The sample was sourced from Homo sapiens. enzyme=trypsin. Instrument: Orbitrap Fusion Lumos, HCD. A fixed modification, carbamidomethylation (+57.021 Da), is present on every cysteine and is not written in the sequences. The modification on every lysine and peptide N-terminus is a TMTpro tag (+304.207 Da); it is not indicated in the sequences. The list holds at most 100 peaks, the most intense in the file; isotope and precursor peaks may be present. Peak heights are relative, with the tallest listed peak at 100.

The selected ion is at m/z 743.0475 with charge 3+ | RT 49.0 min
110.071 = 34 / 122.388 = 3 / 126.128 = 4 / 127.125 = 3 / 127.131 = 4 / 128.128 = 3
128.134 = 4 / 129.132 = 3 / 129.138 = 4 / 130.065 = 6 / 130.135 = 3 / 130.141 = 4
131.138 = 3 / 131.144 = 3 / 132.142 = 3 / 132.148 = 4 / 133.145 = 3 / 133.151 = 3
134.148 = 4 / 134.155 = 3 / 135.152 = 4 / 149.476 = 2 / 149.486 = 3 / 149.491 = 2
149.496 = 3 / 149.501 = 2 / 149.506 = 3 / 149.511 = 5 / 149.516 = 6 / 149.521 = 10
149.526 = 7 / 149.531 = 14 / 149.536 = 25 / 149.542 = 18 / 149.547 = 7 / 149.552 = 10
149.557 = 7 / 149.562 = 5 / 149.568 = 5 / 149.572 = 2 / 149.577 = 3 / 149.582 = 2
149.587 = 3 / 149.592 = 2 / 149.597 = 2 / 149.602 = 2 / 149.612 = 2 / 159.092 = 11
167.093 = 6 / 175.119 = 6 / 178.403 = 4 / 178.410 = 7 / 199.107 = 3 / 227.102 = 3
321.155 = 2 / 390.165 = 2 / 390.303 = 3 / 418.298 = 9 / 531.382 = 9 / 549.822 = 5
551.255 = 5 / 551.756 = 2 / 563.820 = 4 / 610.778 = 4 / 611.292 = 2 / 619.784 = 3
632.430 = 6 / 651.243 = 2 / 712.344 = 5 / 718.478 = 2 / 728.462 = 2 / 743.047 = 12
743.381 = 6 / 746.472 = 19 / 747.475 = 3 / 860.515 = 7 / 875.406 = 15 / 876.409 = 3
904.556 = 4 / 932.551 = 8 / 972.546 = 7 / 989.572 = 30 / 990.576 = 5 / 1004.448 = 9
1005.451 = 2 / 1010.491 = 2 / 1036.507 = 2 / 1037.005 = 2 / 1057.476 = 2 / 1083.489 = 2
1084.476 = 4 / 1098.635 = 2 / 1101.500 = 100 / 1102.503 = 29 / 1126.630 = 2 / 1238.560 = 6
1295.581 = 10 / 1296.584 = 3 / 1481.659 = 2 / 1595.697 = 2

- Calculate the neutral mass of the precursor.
  Using (m/z − 1.00728) × 3, the mass is 2226.121 Da.

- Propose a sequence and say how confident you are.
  {"ILTNWGHPEYTCIYR": "99%"}

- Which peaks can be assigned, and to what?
  y1: 175.119
y4: 611.292
y5: 712.344
y6: 875.406
y7: 1004.448
y8: 1101.500
y8^2: 551.255
y9: 1238.560
y9^2: 619.784
y10: 1295.581
y11: 1481.659
y12: 1595.697
b1: 418.298
b2: 531.382
b3: 632.430
b4: 746.472
b5: 932.551
b6: 989.572
b7: 1126.630
b7^2: 563.820
y2-17: 321.155
y8-18: 1083.489
y8-17: 1084.476
y9-18^2: 610.778
b4-18: 728.462
b6-17: 972.546
a1: 390.303
a4: 718.478
a5: 904.556
a7: 1098.635
prec^3: 743.047
int PE-28: 199.107
int PE: 227.102
int PEY: 390.165
int PEYTC: 651.243
immonium H: 110.071
immonium W: 159.092
reporter ion: 126.128
reporter ion: 127.125
reporter ion: 127.131
reporter ion: 128.128
reporter ion: 128.134
reporter ion: 129.132
reporter ion: 129.138
reporter ion: 130.135
reporter ion: 130.141
reporter ion: 131.138
reporter ion: 131.144
reporter ion: 132.142
reporter ion: 132.148
reporter ion: 133.145
reporter ion: 133.151
reporter ion: 134.148
reporter ion: 134.155
reporter ion: 135.152
y8^2 M+1: 551.756
prec^3 M+1: 743.381
b4 M+1: 747.475
y6 M+1: 876.409
b6 M+1: 990.576
y7 M+1: 1005.451
y8 M+1: 1102.503
y10 M+1: 1296.584

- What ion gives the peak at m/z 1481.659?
  The peak at m/z 1481.659 is assigned to y11, which represents the last 11 residues (WGHPEYTCIYR), charge 1+.

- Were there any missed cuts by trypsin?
  It has none.

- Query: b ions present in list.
  b1, b2, b3, b4, b5, b6 and b7.